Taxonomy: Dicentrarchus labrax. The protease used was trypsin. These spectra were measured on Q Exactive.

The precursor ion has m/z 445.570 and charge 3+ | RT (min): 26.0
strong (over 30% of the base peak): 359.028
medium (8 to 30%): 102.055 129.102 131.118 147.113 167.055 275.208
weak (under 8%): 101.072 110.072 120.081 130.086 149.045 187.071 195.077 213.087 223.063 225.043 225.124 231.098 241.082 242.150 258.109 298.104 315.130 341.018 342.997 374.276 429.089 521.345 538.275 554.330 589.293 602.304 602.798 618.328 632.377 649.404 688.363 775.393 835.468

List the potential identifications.
LQEEGEQFVKK - secure, 99%

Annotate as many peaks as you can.
mz,ion
101.072,imm(Q)
102.055,imm(E)
120.081,imm(F)
129.102,y1-H2O
130.086,y1-NH3
147.113,y1
225.124,b2-NH3
242.150,b2
275.208,y2
315.130,int(GEQ)
374.276,y3
521.345,y4
538.275,y9-H2O++
602.304,y10-H2O++
602.798,y10-NH3++
632.377,y5-NH3
649.404,y5
835.468,y7

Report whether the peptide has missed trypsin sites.
The chain stayed uncut after K10, which makes 1.

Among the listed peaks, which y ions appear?
y1, y2, y3, y4, y5 and y7.